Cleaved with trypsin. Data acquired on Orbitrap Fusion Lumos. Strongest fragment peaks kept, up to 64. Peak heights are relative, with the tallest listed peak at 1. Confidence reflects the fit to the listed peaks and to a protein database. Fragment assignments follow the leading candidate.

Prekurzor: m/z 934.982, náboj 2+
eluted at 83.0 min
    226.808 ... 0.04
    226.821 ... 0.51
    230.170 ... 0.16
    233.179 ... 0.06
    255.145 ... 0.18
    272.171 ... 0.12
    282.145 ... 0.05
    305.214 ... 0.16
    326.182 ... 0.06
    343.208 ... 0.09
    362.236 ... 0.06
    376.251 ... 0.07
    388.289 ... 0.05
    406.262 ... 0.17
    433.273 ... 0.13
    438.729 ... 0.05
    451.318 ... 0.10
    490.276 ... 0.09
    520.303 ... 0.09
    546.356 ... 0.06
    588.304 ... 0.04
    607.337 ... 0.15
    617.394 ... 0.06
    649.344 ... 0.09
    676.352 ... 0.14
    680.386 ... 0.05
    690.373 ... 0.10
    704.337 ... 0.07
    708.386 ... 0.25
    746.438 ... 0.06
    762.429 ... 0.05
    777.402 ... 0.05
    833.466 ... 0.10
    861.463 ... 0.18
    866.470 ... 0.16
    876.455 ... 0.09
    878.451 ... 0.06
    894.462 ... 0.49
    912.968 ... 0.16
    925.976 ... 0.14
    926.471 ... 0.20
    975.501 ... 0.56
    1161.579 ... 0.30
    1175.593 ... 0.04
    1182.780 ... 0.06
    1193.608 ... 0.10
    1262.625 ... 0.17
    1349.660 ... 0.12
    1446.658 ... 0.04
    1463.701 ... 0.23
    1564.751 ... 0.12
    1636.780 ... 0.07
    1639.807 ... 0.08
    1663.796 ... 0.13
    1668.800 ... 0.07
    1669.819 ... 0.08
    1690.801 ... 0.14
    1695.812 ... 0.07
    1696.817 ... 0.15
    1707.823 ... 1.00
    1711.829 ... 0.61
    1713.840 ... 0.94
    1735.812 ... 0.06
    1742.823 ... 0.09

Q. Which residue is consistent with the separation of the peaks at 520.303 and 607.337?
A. Between the peaks lies a gap of 87.034, matching serine (S), for which the residue mass is 87.032.

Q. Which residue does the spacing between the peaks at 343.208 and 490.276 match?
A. Delta = 147.068; match: phenylalanine (F) (residue mass 147.068).

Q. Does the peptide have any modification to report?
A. Yes. Mods: a TMTpro tag on the N-terminus.

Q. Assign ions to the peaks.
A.
y2-NH3: 255.15
y2: 272.17
whole tag: 305.21
y3-NH3: 326.18
y3: 343.21
b1: 406.26
y4: 490.28
b2: 520.30
b3: 607.34
y5: 676.35
a4: 680.39
b4-H2O: 690.37
int PTTWFA: 704.34
b4: 708.39
y6: 777.40
a5: 866.47
b5-H2O: 876.46
y7: 878.45
b5: 894.46
parent-H2O++: 925.98
parent-NH3++: 926.47
y8: 975.50
y9: 1161.58
b8-H2O: 1175.59
b8: 1193.61
y10: 1262.63
y11: 1349.66
y12: 1463.70

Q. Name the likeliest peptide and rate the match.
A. (tmtpro)-TNSTWPTTWFAPR
Assignment confidence: confident

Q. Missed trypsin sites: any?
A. It has none.